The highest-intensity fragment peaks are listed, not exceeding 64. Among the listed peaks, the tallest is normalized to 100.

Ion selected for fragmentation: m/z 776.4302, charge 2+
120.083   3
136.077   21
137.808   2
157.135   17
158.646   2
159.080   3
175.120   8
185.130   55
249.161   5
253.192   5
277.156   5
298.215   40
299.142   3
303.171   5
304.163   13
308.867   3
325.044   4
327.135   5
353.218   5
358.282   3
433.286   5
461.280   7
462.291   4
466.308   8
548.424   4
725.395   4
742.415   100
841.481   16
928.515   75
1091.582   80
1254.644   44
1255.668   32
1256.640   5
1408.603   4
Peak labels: y1 = 175.120, y2 = 304.163, y6 = 742.415, y7 = 841.481, y8 = 928.515, y9 = 1091.582, y10 = 1254.644, b2 = 185.130, b3 = 298.215, b4 = 461.280, y6-NH3 = 725.395, a2 = 157.135, a4 = 433.286, internal LY-CO = 249.161, internal LY = 277.156, internal YY-CO = 299.142, internal YY = 327.135, Imm-Y = 136.077
Possible peptides:
1. ALLYYSVPVLEER [near certain]
Modified residues: none | Molecular formula: C73H114N16O21 | Error: +7.3 ppm | Cleavages seen: 8 of 12 | Residues the ladder does not order: A1-L2, P8-E11

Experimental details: Sample source (organism): Homo sapiens. Fragmented by HCD.